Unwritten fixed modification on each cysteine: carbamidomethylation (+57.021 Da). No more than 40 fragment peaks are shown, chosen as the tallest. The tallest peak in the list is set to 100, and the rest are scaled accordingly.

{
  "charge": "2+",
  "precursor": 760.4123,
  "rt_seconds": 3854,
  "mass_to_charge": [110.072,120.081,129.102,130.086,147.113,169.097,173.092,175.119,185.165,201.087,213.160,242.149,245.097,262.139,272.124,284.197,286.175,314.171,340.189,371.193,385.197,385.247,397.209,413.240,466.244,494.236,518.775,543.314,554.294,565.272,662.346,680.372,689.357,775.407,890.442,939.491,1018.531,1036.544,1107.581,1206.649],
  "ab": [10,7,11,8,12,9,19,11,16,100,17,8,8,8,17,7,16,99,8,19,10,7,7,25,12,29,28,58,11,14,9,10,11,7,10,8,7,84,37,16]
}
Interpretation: AEIVAPSTAHPALDK
Estimated probability: 99%
Modified residues: none
Theoretical neutral mass: 1518.8042 Da
Precursor error: +3.8 ppm
Bonds covered: 9 of 14
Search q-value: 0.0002
Protein's organism: Caenorhabditis elegans
Measured neutral mass: 1518.810 Da
Residues whose order the peaks leave open: A1-E2, S7-A9, P11-L13
Peak assignments: 201.09 = b2 | 314.17 = b3 | 1036.54 = y10 | 543.31 = y5 | 1107.58 = y11 | 494.24 = internal PSTAH | 518.78 = y10++ | 413.24 = b4 | 173.09 = a2 | 213.16 = internal IV | 1206.65 = y12 | 286.18 = a3 | 185.17 = internal IV-CO | 147.11 = y1 | 554.29 = y11++ | 129.10 = y1-H2O | 110.07 = imm H | 680.37 = y6 | 169.10 = internal AP | 939.49 = y9 | 262.14 = y2 | 130.09 = y1-NH3 | 397.21 = internal PALD | 1018.53 = y10-H2O | 385.25 = a4 | 284.20 = internal IVA

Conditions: Species listed for the study: Caenorhabditis elegans and Homo sapiens. The digestion used trypsin. The instrument was Q Exactive HF, and the fragmentation method was HCD.